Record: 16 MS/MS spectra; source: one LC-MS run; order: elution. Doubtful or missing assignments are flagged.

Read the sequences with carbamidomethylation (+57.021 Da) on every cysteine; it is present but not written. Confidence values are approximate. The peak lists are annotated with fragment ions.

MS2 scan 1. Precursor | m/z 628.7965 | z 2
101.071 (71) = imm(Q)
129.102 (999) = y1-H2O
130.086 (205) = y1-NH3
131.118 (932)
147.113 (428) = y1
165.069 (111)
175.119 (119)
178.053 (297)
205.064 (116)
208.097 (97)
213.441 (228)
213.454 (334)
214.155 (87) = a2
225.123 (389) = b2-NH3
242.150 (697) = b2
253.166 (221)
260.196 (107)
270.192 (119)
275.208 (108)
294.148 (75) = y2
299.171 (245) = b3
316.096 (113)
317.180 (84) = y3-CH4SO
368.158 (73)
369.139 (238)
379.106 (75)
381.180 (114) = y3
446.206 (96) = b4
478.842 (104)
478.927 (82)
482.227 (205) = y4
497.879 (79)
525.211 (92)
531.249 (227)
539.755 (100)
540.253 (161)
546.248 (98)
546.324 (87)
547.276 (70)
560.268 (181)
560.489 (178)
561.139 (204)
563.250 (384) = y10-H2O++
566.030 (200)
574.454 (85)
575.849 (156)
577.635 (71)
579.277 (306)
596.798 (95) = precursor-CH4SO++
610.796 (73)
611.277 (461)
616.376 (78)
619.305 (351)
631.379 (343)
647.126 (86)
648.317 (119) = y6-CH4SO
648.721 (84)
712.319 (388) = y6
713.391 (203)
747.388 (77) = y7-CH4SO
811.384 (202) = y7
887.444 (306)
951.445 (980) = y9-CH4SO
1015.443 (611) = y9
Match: LQGM[+15.9949]VTETSM[+15.9949]K
Estimated probability: 99%
Calculated monoisotopic mass: 1255.5788 Da
Error: -0.3 ppm
Matched intensity: 46%
Protein: Kinesin-like protein KIF23 (Kif23, E9Q5G3)

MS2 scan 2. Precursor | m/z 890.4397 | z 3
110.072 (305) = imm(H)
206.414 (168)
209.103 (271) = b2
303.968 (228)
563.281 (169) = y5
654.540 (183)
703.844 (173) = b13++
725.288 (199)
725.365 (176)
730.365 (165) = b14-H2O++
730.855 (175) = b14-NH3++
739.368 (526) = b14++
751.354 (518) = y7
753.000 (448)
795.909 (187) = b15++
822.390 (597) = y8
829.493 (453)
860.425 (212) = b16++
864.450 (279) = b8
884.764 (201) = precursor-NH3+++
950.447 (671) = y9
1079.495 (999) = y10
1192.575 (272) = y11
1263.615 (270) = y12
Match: HASTKPELPSQTEAIEQASTESATR
Estimated probability: 90%
Calculated monoisotopic mass: 2668.2940 Da
Error: +1.2 ppm
Matched intensity: 76%
Protein: DDB1- and CUL4-associated factor 6 (Dcaf6, Q9DC22)

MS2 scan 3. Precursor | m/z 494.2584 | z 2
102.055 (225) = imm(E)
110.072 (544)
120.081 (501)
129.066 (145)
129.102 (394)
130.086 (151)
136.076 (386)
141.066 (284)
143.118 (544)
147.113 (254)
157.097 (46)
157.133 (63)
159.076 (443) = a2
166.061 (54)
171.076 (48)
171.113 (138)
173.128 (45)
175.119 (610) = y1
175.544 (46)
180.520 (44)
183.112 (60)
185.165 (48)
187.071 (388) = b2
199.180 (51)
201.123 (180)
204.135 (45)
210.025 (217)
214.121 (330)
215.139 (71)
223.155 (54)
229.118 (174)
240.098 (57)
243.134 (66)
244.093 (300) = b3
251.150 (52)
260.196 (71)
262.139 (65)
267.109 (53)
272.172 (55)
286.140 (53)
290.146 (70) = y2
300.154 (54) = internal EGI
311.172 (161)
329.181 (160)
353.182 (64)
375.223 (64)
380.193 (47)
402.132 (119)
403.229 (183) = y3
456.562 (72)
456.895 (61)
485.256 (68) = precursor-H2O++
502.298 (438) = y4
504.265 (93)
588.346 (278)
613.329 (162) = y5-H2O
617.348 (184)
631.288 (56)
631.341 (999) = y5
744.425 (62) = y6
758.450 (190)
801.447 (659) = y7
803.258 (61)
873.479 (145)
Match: GEGIEVLDR
Estimated probability: 99%
Calculated monoisotopic mass: 986.5033 Da
Error: -1.0 ppm
Matched intensity: 39%
Protein: Liprin-beta-1 (Ppfibp1, Q8C8U0)
Another precursor seems to contribute: IDGITIQAR (2+), giving 229.118 = b2 | 286.140 = b3 | 588.346 = y5 | 758.450 = y7 | 873.479 = y8

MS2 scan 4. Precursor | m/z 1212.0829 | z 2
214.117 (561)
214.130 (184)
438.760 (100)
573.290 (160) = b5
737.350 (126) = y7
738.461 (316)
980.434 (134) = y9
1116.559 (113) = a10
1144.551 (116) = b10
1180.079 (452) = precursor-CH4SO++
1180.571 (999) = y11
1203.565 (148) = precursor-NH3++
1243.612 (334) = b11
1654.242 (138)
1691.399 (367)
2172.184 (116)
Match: SLDKENQESLVSLNEGGM[+15.9949]ETVK
Estimated probability: 60%
Alternative assignments: another sequence or form (prob. 40%)

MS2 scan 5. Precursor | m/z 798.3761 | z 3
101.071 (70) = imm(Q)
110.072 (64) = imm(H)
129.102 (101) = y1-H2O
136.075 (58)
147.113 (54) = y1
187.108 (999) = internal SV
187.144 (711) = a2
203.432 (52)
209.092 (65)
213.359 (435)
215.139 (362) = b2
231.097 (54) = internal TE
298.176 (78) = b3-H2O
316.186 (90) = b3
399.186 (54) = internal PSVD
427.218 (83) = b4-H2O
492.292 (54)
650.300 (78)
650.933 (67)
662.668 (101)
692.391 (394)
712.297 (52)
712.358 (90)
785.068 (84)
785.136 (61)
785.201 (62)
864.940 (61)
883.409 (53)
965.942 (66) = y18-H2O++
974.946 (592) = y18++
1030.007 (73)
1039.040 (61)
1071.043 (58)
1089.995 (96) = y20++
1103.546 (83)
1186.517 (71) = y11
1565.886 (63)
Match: TLTEPSVDLNHSEDFTSSSAQK
Estimated probability: 60%
Alternative assignments: another sequence or form (prob. 40%)

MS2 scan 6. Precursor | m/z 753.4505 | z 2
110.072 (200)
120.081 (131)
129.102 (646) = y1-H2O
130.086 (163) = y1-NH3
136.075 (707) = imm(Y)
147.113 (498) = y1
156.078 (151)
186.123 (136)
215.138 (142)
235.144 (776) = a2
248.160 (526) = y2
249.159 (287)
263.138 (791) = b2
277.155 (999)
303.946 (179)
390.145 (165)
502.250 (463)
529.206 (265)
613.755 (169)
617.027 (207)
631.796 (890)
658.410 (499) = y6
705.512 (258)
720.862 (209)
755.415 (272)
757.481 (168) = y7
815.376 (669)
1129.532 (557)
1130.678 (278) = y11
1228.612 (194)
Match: VYLSGKTVPLTVTK
Estimated probability: 90%
Calculated monoisotopic mass: 1504.8865 Da
Error: -0.0 ppm
Matched intensity: 44%
Protein: Target of EGR1 protein 1 (Toe1, Q9D2E2)

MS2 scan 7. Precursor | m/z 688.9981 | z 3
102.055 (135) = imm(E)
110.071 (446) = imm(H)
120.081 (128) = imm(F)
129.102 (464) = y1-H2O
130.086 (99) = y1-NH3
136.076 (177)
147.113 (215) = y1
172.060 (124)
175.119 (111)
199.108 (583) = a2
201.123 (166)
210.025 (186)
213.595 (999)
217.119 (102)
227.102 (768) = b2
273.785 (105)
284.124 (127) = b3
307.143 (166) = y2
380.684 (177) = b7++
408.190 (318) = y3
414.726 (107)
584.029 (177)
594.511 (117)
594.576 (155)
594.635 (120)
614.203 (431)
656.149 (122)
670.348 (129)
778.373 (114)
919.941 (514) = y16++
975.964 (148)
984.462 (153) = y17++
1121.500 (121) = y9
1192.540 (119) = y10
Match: PEGPELHLASHFVNETCK
Estimated probability: 99%
Calculated monoisotopic mass: 2063.9735 Da
Error: -0.5 ppm
Matched intensity: 56%
Protein: Endonuclease 8-like 1 (Neil1, Q8K4Q6)

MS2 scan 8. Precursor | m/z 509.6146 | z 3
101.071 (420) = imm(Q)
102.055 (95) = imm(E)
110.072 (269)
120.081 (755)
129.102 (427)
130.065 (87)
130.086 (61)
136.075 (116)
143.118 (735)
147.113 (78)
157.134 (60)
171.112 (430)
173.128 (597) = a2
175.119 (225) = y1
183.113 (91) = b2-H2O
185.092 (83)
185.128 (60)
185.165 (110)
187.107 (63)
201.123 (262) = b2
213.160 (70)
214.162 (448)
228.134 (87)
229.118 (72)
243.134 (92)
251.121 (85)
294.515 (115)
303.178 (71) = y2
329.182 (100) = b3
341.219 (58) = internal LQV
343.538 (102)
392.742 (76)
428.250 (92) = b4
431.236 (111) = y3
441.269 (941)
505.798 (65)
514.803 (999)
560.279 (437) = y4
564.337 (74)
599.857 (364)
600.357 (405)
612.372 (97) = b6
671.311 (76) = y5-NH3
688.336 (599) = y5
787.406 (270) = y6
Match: SLQVLAQVQEQQR
Estimated probability: 99%
Calculated monoisotopic mass: 1525.8213 Da
Error: +0.5 ppm
Matched intensity: 33%
Protein: Enkurin domain-containing protein 1 (Enkd1, Q7TSV9)

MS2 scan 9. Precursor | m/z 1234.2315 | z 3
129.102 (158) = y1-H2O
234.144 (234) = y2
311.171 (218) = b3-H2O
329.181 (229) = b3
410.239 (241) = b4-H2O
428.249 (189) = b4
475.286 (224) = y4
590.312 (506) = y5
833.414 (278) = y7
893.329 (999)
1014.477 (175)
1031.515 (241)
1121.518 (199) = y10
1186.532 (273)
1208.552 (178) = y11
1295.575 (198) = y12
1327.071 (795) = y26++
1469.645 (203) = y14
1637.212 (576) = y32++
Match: QSLVPAHPM[+15.9949]APPSPSTTSSNNNSSSSSNSGWDQLSK
Estimated probability: 90%
Calculated monoisotopic mass: 3699.6707 Da
Error: +0.5 ppm
Matched intensity: 72%
Protein: RNA-binding motif, single-stranded-interacting protein 1 (Rbms1, Q91W59)

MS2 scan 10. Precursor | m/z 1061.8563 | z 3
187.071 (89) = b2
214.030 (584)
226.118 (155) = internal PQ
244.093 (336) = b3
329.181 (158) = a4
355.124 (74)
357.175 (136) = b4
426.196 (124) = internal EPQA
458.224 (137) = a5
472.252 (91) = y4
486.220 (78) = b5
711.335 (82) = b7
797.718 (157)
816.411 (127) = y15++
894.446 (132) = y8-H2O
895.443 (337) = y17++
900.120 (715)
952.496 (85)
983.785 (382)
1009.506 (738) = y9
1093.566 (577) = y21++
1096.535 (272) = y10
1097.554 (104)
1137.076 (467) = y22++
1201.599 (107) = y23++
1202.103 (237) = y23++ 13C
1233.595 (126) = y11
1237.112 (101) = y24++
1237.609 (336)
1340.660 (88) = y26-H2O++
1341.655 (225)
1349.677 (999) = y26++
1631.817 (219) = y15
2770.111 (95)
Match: GEGLEPQAESPSVLGTPISTHSPPSQQPEAR
Estimated probability: 90%
Calculated monoisotopic mass: 3182.5480 Da
Error: -0.3 ppm
Matched intensity: 68%
Protein: Rho GTPase-activating protein 21 (Arhgap21, Q6DFV3)

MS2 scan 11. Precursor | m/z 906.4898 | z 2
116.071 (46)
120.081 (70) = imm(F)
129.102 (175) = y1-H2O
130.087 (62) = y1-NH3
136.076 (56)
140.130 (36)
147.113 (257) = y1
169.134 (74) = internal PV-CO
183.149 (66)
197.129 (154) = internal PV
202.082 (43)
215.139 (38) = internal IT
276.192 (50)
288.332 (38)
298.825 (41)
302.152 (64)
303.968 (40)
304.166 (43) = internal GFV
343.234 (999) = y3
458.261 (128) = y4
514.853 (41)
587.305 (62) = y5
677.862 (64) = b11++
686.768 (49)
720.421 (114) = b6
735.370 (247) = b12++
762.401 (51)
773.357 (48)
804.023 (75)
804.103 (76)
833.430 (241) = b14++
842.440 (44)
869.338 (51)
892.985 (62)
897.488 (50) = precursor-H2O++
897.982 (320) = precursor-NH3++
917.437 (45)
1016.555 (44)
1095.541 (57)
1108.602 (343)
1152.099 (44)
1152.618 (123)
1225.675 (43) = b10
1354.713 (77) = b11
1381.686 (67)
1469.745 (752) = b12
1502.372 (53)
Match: RGFVFITFKEEDPVK
Estimated probability: 90%
Calculated monoisotopic mass: 1810.9618 Da
Error: +1.8 ppm
Matched intensity: 69%
Protein: Heterogeneous nuclear ribonucleoprotein A/B (Hnrnpab, Q99020)

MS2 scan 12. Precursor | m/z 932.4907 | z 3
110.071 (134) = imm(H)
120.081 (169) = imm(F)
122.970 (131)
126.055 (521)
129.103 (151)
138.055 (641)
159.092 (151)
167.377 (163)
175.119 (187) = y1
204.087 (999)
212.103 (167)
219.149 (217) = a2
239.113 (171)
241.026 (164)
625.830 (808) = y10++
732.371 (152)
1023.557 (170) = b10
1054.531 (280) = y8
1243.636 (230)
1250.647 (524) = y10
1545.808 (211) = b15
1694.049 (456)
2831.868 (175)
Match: VFGPTIVAHTVPNPDPVTM[+15.9949]FQDIKR
Estimated probability: 60%
Alternative assignments: another sequence or form (prob. 40%)

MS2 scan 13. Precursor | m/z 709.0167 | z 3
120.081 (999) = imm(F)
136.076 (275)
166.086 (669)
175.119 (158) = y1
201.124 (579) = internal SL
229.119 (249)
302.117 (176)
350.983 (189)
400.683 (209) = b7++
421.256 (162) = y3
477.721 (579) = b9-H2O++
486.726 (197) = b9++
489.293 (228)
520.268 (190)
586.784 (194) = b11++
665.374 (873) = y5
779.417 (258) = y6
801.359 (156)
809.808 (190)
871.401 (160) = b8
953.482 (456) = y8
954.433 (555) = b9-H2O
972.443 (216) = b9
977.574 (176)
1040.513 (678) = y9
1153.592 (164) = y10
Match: DSLHSLM[+15.9949]ATLSSSNPFFVR
Estimated probability: 99%
Calculated monoisotopic mass: 2124.0310 Da
Error: -1.3 ppm
Matched intensity: 72%
Protein: Unconventional myosin-X (Myo10, F8VQB6)

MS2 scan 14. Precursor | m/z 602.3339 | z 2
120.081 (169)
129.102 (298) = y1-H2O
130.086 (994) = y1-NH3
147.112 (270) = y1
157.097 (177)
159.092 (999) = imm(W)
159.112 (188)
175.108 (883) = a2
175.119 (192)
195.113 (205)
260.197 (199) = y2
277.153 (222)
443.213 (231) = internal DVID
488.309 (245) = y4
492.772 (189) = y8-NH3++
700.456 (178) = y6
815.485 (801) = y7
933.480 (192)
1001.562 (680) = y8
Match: TTWDVIDIIK
Estimated probability: 99%
Calculated monoisotopic mass: 1202.6547 Da
Error: -1.2 ppm
Matched intensity: 82%
Protein: Pericentrin (Pcnt, P48725)

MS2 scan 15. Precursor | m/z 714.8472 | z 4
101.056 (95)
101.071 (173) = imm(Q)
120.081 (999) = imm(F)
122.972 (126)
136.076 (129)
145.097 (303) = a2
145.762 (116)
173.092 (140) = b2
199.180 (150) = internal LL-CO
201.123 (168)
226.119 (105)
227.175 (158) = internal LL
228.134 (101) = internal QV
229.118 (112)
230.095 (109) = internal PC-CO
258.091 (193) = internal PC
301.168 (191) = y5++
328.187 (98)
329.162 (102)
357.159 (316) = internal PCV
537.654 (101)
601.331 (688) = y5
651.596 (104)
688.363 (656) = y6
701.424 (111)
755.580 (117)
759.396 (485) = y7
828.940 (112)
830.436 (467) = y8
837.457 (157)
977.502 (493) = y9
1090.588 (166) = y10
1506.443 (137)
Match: TAGSVCLLM[+15.9949]QVSM[+15.9949]PCVLFAASPSELR
Estimated probability: 90%
Calculated monoisotopic mass: 2855.3690 Da
Error: -3.2 ppm
Matched intensity: 75%
Protein: RNA 3'-terminal phosphate cyclase (RtcA, Q9D7H3)

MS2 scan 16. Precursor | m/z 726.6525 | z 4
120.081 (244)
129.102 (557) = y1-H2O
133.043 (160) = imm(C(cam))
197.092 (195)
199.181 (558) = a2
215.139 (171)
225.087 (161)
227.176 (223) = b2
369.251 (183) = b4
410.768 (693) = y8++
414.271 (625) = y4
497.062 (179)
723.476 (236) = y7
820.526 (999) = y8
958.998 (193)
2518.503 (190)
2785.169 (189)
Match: LIAALSTPSQQVQESVASCLPPLVPAVK
Estimated probability: 60%
Alternative assignments: another sequence or form (prob. 40%)

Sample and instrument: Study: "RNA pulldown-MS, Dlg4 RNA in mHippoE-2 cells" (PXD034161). Source organism: Mus musculus. The study seeks RNA-binding proteins that prefer m6A-modified RNA, using a biotinylated RNA bait from a known m6A site in the Dlg4 (PSD-95) mRNA 3'-UTR. Lysates of a mouse hippocampal cell line were pulled down with m6A-RNA, unmodified A-RNA or no RNA, and the eluates were compared by proteomics. Enzyme used for proteolysis: trypsin. The data come from Q Exactive HF.